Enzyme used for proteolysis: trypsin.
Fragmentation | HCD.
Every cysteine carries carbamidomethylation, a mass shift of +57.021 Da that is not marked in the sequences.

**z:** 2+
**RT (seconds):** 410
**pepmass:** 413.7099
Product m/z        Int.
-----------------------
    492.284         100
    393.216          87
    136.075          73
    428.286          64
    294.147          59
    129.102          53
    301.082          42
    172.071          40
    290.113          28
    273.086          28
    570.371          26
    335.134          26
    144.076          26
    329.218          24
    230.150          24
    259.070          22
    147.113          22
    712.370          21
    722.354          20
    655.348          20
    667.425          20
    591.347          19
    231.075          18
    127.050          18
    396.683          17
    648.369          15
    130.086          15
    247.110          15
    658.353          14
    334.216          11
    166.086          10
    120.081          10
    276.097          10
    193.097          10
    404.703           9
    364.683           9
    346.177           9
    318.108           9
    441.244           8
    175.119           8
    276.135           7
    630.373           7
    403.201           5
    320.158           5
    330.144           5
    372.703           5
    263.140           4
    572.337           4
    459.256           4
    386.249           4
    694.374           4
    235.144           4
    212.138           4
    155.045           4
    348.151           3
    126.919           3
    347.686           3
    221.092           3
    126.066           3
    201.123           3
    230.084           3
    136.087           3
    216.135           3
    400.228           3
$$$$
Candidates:
1. NGYVVM(ox)K - 99%
Formula: C36H59N9O11S; Calculated mass: 825.4055 Da; Error: -0.3 ppm; Backbone bonds with an ion: 6 of 6; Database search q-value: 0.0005; Precursor neutral mass: 825.405 Da; Order not fixed by the main ion series: none
Annotation: 147.113 (y1); 294.147 (y2); 393.216 (y3); 492.284 (y4); 655.348 (y5); 712.370 (y6); 172.071 (b2); 335.134 (b3); 129.102 (y1-H2O); 130.086 (y1-NH3); 230.150 (y2-CH4SO); 276.135 (y2-H2O); 329.218 (y3-CH4SO); 428.286 (y4-CH4SO); 591.347 (y5-CH4SO); 648.369 (y6-CH4SO); 155.045 (b2-NH3); 318.108 (b3-NH3); 144.076 (a2); 404.703 (precursor-H2O²⁺); 193.097 (GY-CO internal); 221.092 (GY internal); 235.144 (YV-CO internal); 247.110 (VM(ox) internal); 263.140 (YV internal); 320.158 (GYV internal); 346.177 (VVM(ox) internal); 136.075 (imm(Y))